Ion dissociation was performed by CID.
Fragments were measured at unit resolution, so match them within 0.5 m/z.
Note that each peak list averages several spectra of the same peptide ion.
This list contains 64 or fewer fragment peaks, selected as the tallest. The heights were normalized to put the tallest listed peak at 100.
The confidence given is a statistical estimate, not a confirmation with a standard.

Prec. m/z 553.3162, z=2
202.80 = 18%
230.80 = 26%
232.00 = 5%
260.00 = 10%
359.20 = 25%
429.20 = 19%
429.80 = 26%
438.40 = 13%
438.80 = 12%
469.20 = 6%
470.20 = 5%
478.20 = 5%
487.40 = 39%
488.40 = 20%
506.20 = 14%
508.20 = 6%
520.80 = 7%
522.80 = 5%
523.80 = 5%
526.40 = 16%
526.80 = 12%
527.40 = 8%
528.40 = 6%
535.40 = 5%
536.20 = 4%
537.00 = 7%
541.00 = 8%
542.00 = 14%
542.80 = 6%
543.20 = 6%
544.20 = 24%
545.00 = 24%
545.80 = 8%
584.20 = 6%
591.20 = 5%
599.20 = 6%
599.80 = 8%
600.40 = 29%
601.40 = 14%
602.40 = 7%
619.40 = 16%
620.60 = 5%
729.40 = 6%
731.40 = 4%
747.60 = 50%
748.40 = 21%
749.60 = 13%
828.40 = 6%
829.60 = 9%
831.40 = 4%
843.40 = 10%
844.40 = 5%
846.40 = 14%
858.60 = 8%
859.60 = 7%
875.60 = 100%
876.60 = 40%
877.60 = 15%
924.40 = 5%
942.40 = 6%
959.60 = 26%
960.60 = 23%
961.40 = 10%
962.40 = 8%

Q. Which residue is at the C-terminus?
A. K = lysine.

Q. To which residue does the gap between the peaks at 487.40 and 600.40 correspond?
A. With a residue mass of 113.08, leucine or isoleucine (L/I) matches the gap of 113.00.

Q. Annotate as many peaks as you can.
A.
- 260.00: y2
- 487.40: y4
- 600.40: y5
- 747.60: y6
- 875.60: y7
- 438.40: y7^2
- 506.20: b4
- 619.40: b5
- 846.40: b7
- 959.60: b8
- 858.60: y7-NH3
- 729.40: b6-H2O
- 828.40: b7-H2O
- 829.60: b7-NH3
- 942.40: b8-NH3
- 359.20: b3 or y3
- 544.20: precursor-H2O^2
- 620.60: b5 13C
- 748.40: y6 13C
- 876.60: y7 13C

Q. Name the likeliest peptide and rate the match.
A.
1. TEQFIQVIK (prob. 99%)

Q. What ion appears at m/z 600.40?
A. Identity of m/z 600.40: y5 - the last 5 residues (IQVIK), charge 1+.

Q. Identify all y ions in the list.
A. y2, y4, y5, y6 and y7.